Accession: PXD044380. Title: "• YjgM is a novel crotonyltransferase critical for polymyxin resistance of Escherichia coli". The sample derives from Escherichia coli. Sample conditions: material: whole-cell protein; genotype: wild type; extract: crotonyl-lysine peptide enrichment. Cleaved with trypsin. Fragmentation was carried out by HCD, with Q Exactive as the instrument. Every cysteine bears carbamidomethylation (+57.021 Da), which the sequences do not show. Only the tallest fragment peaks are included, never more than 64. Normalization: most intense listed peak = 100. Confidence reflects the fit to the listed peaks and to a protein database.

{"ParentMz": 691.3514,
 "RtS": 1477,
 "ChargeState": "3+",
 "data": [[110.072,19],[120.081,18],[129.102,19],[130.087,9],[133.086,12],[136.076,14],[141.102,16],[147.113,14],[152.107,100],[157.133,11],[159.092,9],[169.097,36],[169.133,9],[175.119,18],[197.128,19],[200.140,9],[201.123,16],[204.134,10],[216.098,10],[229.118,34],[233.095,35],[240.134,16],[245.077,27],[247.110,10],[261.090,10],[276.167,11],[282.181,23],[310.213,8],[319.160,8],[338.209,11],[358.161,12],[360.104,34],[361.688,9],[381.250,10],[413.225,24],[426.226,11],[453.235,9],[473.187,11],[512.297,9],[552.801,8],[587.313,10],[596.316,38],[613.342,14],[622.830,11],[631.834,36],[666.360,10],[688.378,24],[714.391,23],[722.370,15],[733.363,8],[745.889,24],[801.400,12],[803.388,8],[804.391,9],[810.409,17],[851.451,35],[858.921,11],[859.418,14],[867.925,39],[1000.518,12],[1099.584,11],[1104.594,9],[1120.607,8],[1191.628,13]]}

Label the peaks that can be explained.
y1 +R at 175.119, y2 +T at 276.167, y3 +H at 413.225, y4 +V at 512.297, y5 +T at 613.342, y6 +T at 714.391, y7 +H at 851.451, y7^2+ at 426.226, y9 +GK[+68.0262] at 1104.594, y9^2+ at 552.801, y10 +S at 1191.628, y10^2+ at 596.316, y11^2+ +A at 631.834, y12^2+ +L at 688.378, y13^2+ +D at 745.889, y14^2+ +E at 810.409, y15^2+ +D at 867.925, b3 +[-17.0265]-QII at 338.209, b4 +D at 453.235, y10-18^2+ at 587.313, y11-18^2+ at 622.830, y14-18^2+ at 801.400, y15-18^2+ at 858.921, y15-17^2+ at 859.418, a2 at 197.128, a3 at 310.213, internal TV at 201.123, internal ASG at 216.098, internal ID at 229.118, internal DE at 245.077, internal IDE at 358.161, internal DED at 360.104, internal IDED at 473.187, immonium H at 110.072

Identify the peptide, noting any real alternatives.
[-17.0265]-QIIDEDLASGK[+68.0262]HTTVHTR
Estimated confidence: high

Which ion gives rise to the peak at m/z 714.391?
The signal at m/z 714.391 corresponds to y6, namely the last 6 residues (TTVHTR), charge 1+.

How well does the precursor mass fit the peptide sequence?
By calculation the m/z is 691.3518, which means an error of -0.5 ppm.

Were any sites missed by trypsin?
Count: 0.

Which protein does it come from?
Glutamine--tRNA ligase (glnS, Q8X9H8), residues 14 to 31.